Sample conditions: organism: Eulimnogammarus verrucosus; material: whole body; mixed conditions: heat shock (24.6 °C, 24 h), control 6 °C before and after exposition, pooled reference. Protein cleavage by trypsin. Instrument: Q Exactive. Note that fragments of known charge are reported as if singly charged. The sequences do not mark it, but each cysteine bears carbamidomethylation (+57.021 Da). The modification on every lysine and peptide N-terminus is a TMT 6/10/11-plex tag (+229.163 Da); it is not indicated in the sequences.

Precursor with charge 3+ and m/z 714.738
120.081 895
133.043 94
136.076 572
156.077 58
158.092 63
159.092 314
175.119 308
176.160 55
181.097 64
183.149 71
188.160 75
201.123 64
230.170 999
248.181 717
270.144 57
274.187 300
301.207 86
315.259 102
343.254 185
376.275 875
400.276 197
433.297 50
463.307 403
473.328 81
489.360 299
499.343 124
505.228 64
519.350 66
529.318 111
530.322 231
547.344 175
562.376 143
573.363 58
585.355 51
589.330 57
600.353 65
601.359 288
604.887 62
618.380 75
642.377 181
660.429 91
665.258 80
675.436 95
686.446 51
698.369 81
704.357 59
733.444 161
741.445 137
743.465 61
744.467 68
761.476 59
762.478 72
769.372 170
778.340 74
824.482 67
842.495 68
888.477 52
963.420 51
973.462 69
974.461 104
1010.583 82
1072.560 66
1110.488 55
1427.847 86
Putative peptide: INAGGVTVSYFEWLK (confidence 50%) / LNAGGVTVSYFEWLK (confidence 50%)
The I/L forms fit the peaks equally well.
Annotated peaks for the leading candidate: 376.275 is y1 | 489.360 is y2 | 675.436 is y3 | 343.254 is b1 | 585.355 is b4 | 642.377 is b5 | 741.445 is b6 | 842.495 is b7 | 824.482 is b7-H2O | 1010.583 is b9-H2O | 315.259 is a1 | 120.081 is imm F | 136.076 is imm Y | 159.092 is imm W | 230.170 is cleaved tag